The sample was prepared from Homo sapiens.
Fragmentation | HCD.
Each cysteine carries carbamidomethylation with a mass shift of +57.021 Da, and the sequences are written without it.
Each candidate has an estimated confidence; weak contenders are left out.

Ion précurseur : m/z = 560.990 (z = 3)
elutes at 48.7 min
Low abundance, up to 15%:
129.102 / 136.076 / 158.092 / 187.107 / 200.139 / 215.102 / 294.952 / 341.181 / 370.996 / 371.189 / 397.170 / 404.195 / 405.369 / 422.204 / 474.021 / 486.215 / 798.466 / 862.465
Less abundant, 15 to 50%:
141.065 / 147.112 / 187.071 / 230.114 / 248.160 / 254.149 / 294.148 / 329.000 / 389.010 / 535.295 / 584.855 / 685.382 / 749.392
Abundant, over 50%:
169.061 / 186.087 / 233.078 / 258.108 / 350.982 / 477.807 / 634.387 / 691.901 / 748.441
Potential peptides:
1. ANIDVVDVRPLIQTK (prob. 99%)
Chemical formula: C74H129N21O23
Theoretical neutral mass: 1679.9570 Da
Explained intensity: 51%
From protein: Neural cell adhesion molecule L1-like protein (CHL1, O00533)
Species: Homo sapiens
Observed mass: 1679.948 Da
Fragment assignments:
147.112 → y1
248.160 → y2
477.807 → y8 2+
584.855 → y10 2+
634.387 → y11 2+
691.901 → y12 2+
748.441 → y13 2+
186.087 → b2
129.102 → y1-H2O
169.061 → b2-NH3
397.170 → b4-NH3
158.092 → a2
187.107 → int(DV-CO)
215.102 → int(DV)
230.114 → int(QT)